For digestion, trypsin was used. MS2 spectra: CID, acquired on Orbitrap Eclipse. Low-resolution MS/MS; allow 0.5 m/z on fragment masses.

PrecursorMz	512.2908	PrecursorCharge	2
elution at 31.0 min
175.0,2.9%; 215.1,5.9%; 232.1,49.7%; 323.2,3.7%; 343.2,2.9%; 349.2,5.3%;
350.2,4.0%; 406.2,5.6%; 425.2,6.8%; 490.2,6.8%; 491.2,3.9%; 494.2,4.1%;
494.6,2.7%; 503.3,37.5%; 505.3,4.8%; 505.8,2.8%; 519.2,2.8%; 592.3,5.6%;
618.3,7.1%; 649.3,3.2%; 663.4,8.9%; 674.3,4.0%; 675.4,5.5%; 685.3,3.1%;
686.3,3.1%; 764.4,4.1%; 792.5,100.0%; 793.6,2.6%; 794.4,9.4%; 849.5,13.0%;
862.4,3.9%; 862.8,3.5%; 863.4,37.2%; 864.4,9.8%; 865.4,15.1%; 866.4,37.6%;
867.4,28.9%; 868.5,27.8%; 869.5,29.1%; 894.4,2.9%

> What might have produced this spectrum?
(+304.21)-TVSAEGR [99%]

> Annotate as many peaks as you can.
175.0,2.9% y1; 215.1,5.9% y2-NH3; 232.1,49.7% y2; 323.2,3.7% none; 343.2,2.9% y3-H2O; 349.2,5.3% none;
350.2,4.0% none; 406.2,5.6% b1; 425.2,6.8% none; 490.2,6.8% none; 491.2,3.9% none; 494.2,4.1% none;
494.6,2.7% none; 503.3,37.5% precursor-H2O^2+; 505.3,4.8% b2; 505.8,2.8% none; 519.2,2.8% y5; 592.3,5.6% b3;
618.3,7.1% y6; 649.3,3.2% none; 663.4,8.9% b4; 674.3,4.0% none; 675.4,5.5% none; 685.3,3.1% none;
686.3,3.1% none; 764.4,4.1% a5; 792.5,100.0% b5; 793.6,2.6% b5 isotope; 794.4,9.4% none; 849.5,13.0% b6;
862.4,3.9% none; 862.8,3.5% none; 863.4,37.2% none; 864.4,9.8% none; 865.4,15.1% none; 866.4,37.6% none;
867.4,28.9% none; 868.5,27.8% none; 869.5,29.1% none; 894.4,2.9% none